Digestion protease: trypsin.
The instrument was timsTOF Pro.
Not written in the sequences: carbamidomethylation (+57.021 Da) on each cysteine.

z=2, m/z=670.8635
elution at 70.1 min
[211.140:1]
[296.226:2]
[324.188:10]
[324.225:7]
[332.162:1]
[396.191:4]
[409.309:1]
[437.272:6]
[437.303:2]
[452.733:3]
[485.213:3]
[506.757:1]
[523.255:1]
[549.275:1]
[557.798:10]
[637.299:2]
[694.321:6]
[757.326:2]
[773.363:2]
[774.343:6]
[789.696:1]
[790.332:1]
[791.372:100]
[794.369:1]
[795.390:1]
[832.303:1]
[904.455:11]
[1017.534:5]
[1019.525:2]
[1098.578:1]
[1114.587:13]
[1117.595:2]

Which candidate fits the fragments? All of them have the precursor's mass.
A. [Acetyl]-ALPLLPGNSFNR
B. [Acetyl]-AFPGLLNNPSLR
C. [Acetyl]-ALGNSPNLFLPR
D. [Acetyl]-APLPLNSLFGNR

[Acetyl]-ALPLLPGNSFNR, choice A.

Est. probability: 99%
Annotated peaks: 211.14 internal LP; 324.19 b(3); 324.23 internal LPL; 396.19 y(7)^2; 437.27 b(4); 452.73 y(8)^2; 523.26 y(4); 557.80 y(10)^2; 637.30 y(5); 694.32 y(6); 773.36 y(7)-H2O; 774.34 y(7)-NH3; 791.37 y(7); 904.46 y(8); 1017.53 y(9); 1114.59 y(10)